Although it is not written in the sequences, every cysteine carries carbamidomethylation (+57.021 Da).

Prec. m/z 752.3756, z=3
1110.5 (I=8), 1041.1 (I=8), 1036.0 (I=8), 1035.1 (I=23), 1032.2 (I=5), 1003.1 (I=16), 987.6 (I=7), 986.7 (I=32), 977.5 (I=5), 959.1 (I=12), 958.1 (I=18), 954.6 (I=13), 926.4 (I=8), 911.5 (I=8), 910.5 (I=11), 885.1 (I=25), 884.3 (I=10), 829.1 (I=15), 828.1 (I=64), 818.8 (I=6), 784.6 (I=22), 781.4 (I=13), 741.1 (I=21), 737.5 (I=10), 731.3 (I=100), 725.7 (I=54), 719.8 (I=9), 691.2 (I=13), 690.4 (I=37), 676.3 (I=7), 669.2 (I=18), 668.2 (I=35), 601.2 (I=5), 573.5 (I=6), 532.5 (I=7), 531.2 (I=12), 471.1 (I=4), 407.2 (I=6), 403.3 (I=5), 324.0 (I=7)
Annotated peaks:
- 403.3: y3
- 531.2: y4
- 668.2: y5
- 781.4: y6
- 910.5: y7
- 1110.5: y9
- 676.3: y11++
- 741.1: y12++
- 784.6: y13++
- 828.1: y14++
- 884.3: y15++
- 958.1: y16++
- 986.7: y17++
- 1035.1: y18++
- 690.4: y18+++
- 601.2: b5
- 573.5: b10++
- 1041.1: b18++
- 818.8: y14-H2O++
- 977.5: y17-H2O++
- 669.2: y5 iso1
- 911.5: y7 iso1
Top hit: WPGM(ox)ISSEQLSLELHQVER [confident]
Modified residues: oxidation on M4
Error: -0.1 ppm
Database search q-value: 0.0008
From protein: Roquin-1 (RC3H1, Q5TC82)
Residues: 1016-1034
Taxon: Homo sapiens
Measured neutral mass: 2254.105 Da
Stretches of unproven order: Q9-L10, S11-L12, V17-E18

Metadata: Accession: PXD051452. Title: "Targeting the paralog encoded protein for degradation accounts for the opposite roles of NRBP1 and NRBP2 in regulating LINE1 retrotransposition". Taxon: Homo sapiens. Conditions of this sample: strain: MCF-7; material: cells; extract: immunoprecipitate, in-gel trypsin digest. Protease for the digest: trypsin. MS2 resolution: low (0.5 m/z tolerance).